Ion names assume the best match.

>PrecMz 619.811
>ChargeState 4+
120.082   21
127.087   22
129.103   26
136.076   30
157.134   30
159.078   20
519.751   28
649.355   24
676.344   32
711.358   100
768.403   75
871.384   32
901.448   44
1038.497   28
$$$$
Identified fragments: 649.355 (y7); 901.448 (y9 +HD); 1038.497 (y10 +H); 519.751 (y10^2+); 711.358 (y14^2+); 871.384 (b9); 129.103 (y1-18); 127.087 (a2); 159.078 (int. GT)
Sequences that fit:
#1 GPNTDSLADALAIAQHHDAVSGTSK | toss-up

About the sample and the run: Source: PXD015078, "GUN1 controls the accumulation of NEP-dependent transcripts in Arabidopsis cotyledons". The sample material stems from Arabidopsis thaliana. Soluble protein extracts from 6-day-old seedlings grown on plates with or without the plastid translation inhibitor lincomycin were analysed by DDA proteomics to find chloroplast transit peptide fragments. Wild type and gun1 mutants were compared; the runs here are wild type (Col-0) only. Conditions of this sample: strain: Col-0; genotype: wild type; material: seedlings (cotyledons); treatment: lincomycin; time: 6 days after sowing; extract: soluble protein fraction. Proteins were proteolysed with trypsin. Measurements were performed with Q Exactive as the instrument.